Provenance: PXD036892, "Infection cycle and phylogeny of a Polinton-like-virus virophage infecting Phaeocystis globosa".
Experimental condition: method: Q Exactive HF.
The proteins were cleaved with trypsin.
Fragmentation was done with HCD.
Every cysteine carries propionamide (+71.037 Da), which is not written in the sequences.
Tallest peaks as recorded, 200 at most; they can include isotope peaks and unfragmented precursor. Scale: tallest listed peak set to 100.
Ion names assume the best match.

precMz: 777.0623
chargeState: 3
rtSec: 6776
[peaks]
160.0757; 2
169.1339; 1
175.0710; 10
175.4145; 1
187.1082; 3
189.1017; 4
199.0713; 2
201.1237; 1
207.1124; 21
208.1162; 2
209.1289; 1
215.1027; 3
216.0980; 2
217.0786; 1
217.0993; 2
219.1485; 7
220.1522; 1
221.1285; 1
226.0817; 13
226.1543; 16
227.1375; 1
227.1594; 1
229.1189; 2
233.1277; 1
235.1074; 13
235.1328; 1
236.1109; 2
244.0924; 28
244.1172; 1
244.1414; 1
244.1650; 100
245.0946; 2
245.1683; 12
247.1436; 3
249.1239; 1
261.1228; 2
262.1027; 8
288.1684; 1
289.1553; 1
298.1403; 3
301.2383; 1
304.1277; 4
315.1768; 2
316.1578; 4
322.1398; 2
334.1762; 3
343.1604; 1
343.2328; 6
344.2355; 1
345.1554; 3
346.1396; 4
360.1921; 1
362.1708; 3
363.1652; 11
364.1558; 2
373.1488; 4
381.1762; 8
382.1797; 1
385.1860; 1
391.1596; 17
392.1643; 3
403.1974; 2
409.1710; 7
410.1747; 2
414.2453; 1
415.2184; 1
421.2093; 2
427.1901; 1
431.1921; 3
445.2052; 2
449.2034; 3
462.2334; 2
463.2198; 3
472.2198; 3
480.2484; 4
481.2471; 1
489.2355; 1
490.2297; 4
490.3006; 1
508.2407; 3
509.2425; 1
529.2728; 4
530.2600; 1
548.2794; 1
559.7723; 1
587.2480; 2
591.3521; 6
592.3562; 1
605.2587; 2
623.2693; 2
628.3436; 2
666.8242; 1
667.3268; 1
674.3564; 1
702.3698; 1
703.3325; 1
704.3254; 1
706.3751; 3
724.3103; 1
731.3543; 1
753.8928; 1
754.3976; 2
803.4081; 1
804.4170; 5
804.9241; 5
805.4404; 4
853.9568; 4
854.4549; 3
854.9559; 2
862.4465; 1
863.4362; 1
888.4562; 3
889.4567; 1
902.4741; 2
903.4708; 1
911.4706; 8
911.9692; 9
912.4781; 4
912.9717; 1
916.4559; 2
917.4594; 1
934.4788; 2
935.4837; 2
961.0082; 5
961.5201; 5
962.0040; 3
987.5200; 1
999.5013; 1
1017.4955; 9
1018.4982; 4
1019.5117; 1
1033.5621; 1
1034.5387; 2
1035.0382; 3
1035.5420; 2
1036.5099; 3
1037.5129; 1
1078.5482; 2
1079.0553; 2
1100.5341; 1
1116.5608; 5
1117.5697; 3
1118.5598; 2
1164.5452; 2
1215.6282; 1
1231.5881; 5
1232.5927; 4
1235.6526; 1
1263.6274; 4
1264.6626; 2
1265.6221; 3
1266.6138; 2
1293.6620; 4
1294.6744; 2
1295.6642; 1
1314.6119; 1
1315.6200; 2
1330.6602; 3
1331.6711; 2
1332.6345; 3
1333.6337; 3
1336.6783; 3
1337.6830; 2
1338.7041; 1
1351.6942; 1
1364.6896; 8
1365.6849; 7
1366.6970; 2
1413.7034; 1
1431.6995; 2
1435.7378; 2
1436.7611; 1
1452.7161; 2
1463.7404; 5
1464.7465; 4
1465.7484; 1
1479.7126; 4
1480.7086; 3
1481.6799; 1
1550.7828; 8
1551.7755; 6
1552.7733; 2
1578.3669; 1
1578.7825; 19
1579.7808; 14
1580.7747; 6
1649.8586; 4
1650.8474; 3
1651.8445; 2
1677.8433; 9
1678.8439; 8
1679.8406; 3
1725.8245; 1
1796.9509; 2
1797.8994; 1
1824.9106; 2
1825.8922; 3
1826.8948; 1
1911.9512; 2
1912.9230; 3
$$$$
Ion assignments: y2 +PK at 244.17; y3 +V at 343.23; y4 +F at 490.30; y5 +T at 591.35; y6 +D at 706.38; y7 +V at 805.44; y8 +E at 934.48; y9 +V at 1033.56; y11 +PY at 1293.66; y13^2 +GR at 753.89; y14^2 +T at 804.42; y15^2 +V at 853.96; y16^2 +D at 911.47; y17^2 +V at 961.01; y18^2 +F at 1034.54; b2 +SS at 175.07; b3 +S at 262.10; b4 +F at 409.17; b5 +V at 508.24; b6 +D at 623.27; b10 at 1036.51; y2-H2O at 226.15; y2-NH3 at 227.14; y16-H2O^2 at 902.47; b3-H2O at 244.09; b4-H2O at 391.16; b5-H2O at 490.23; b6-H2O at 605.26; b7-H2O at 704.33; b15-H2O^2 at 803.41; a4 at 381.18; internal VD-CO at 187.11; internal VT at 201.12; internal SF-CO at 207.11; internal VD at 215.10; internal FV-CO at 219.15; internal TF-CO at 221.13; internal VE at 229.12; internal PY-CO at 233.13; internal SF at 235.11; internal FV at 247.14; internal TF at 249.12; internal PY at 261.12; internal SSF-H2O at 304.13; internal TGR at 315.18; internal SSF at 322.14; internal SFV at 334.18; internal PYV at 360.19; internal FVD at 362.17; internal VTGR at 414.25; internal VDVT at 415.22; internal SSFV at 421.21; internal SFVD at 449.20; internal VDTF at 463.22; internal PYVE at 489.24; internal PYVEVD at 703.33; internal SF-CO iso1 at 208.12; internal FV-CO iso1 at 220.15; y2-H2O iso1 at 227.16; internal SF iso1 at 236.11; y2 iso1 at 245.17; y3 iso1 at 344.24; a4 iso1 at 382.18; b4-H2O iso1 at 392.16; b4 iso1 at 410.17; b5 iso1 at 509.24; y5 iso1 at 592.36; y13^2 iso1 at 754.40; y14^2 iso1 at 804.92; y15^2 iso1 at 854.45; y15^2 iso2 at 854.96; y16^2 iso1 at 911.97; y16^2 iso2 at 912.48; y16^2 iso3 at 912.97; y8 iso1 at 935.48; y18^2 iso1 at 1035.04; y18^2 iso2 at 1035.54; b10 iso1 at 1037.51; y11 iso1 at 1294.67
Ranking: {"SSSFVDVTGRPYVEVDTFVPK": "confident, 99%"}
Modifications: none; Molecular formula: C106H161N25O34; Theoretical neutral mass: 2328.1638 Da; Mass error: +0.6 ppm; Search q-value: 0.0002